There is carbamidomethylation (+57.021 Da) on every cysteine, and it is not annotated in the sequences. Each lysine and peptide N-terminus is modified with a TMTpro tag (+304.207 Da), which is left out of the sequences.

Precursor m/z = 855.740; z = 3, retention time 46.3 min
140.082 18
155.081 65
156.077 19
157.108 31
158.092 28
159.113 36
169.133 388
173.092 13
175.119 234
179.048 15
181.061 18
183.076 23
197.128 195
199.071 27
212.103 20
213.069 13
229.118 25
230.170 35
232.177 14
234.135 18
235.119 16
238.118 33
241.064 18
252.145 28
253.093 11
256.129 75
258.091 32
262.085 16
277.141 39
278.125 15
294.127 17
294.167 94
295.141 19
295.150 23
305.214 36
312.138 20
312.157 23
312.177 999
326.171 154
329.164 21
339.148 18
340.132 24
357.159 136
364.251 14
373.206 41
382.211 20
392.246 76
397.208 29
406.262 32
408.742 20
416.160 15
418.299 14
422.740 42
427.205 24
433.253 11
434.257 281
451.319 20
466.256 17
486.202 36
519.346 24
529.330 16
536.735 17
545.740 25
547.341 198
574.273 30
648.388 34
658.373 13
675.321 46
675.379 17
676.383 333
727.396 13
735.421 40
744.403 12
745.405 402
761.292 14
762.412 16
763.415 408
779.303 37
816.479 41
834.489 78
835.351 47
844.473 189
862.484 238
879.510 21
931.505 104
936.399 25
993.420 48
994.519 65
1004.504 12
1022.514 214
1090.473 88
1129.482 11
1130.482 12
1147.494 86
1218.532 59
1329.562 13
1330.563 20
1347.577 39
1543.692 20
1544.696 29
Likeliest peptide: ELESVCPVEAGPGTCTFDHR - firm
Monoisotopic mass: 2564.1960 Da
Matched intensity: 85%
Bond coverage: 18 of 19
Order taken from the database: P7-V8
Peak labels: 175.119 (y1) | 312.177 (y2) | 427.205 (y3) | 574.273 (y4) | 675.321 (y5) | 835.351 (y6) | 936.399 (y7) | 993.420 (y8) | 1090.473 (y9) | 545.740 (y9^2+) | 1147.494 (y10) | 1218.532 (y11) | 1347.577 (y12) | 1543.692 (y14) | 434.257 (b1) | 547.341 (b2) | 676.383 (b3) | 763.415 (b4) | 862.484 (b5) | 1022.514 (b6) | 157.108 (y1-H2O) | 158.092 (y1-NH3) | 294.167 (y2-H2O) | 295.150 (y2-NH3) | 536.735 (y9-H2O^2+) | 1129.482 (y10-H2O) | 1329.562 (y12-H2O) | 529.330 (b2-H2O) | 658.373 (b3-H2O) | 745.405 (b4-H2O) | 844.473 (b5-H2O) | 1004.504 (b6-H2O) | 406.262 (a1) | 519.346 (a2) | 648.388 (a3) | 735.421 (a4) | 834.489 (a5) | 994.519 (a6) | 155.081 (GP internal) | 169.133 (PV-CO internal) | 197.128 (PV internal) | 212.103 (GPG internal) | 229.118 (VE internal) | 238.118 (PGT-H2O internal) | 253.093 (DH internal) | 256.129 (PGT internal) | 258.091 (CP internal) | 262.085 (TC internal) | 326.171 (PVE internal) | 357.159 (VCP internal) | 397.208 (PVEA internal) | 416.160 (PGTC internal) | 486.202 (CPVE internal) | 305.214 (intact tag) | 1130.482 (y10-H2O M+1) | 1330.563 (y12-H2O M+1) | 1544.696 (y14 M+1)

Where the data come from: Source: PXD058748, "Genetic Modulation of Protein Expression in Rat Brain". The sample was taken from Rattus norvegicus. Sample conditions: material: whole brain. The protease used was trypsin. Recorded with HCD fragmentation (instrument: Orbitrap Fusion).